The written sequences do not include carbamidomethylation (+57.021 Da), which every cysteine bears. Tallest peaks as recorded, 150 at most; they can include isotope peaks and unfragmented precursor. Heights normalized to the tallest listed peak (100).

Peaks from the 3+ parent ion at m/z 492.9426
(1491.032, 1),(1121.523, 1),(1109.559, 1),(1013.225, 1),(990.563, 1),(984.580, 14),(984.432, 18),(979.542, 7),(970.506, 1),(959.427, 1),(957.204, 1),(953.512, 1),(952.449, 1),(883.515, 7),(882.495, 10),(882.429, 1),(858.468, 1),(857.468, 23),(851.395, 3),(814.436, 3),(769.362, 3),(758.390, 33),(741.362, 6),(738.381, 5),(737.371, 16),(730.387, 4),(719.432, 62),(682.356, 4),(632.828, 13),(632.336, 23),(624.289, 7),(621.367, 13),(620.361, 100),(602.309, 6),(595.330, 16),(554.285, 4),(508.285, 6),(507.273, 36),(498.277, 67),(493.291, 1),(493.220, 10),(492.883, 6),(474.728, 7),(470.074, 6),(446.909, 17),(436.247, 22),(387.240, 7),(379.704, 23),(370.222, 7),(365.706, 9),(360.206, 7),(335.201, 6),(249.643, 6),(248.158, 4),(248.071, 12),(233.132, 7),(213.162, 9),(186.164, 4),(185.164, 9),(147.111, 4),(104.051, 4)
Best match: RVNQPYVIATSTK
Certainty: near certain, 99%
Close rivals: none close
Chemical formula: C65H109N19O20 | Theoretical neutral mass: 1475.8096 Da | Matched intensity: 64% | Bonds covered: 9 of 12 | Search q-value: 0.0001 | Protein match: 60S ribosomal protein L6 (CEY00_Acc21009, A0A2R6Q5N9) | Organism: Actinidia chinensis | Measured neutral mass: 1475.806 Da | Residues the ladder does not order: R1-N3, T10-S11
Marked peaks: 147.111 y1; 185.164 internal-VI-CO; 213.162 internal-VI; 248.158 y2; 249.643 b4(2+); 370.222 b3; 379.704 b6(2+); 436.247 y4; 498.277 b4; 507.273 y5; 595.330 b5; 620.361 y6; 621.367 y6 M+1; 719.432 y7; 741.362 b6-NH3; 758.390 b6; 857.468 b7; 858.468 b7 M+1; 882.495 y8; 953.512 b8-NH3; 979.542 y9

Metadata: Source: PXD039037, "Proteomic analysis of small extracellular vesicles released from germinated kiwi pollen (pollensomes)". Biological source: Actinidia chinensis. Sample conditions: material: extracellular vesicles from pollen; treatment: germinated pollen; medium: germination medium (10% sucrose, boric acid, calcium nitrate). Protein digestion was performed with trypsin. The peptides were measured on TripleTOF 6600.